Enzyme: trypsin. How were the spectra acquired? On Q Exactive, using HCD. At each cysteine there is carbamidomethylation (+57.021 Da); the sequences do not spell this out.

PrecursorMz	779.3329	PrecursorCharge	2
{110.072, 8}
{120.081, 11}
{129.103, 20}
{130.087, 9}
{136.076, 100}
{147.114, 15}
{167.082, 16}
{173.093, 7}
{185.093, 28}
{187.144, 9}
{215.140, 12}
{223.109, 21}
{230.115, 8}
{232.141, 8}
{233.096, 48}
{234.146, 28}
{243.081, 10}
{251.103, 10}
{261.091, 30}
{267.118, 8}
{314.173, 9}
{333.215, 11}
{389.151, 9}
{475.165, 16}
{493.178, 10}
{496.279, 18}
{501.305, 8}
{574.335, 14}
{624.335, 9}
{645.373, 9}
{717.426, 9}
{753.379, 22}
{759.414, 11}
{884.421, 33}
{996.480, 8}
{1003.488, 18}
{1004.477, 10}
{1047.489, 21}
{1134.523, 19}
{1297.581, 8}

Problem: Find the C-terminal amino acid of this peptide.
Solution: Lysine, i.e. K.

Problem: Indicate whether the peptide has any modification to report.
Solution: No, none.

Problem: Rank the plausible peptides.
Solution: EMYSYMEQYVSK, 99%

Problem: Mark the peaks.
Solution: 147.11 y1; 234.15 y2; 333.22 y3; 496.28 y4; 624.34 y5; 753.38 y6; 884.42 y7; 1047.49 y8; 1134.52 y9; 1297.58 y10; 261.09 b2; 129.10 y1-18; 130.09 y1-17; 243.08 b2-18; 493.18 b4-18; 233.10 a2; 223.11 internal YS-28; 251.10 internal YS; 389.15 internal MEQ; 136.08 immonium Y

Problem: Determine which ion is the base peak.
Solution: The peak at m/z 136.076 belongs to immonium Y, i.e. the immonium ion of tyrosine.

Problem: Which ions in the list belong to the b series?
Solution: b2.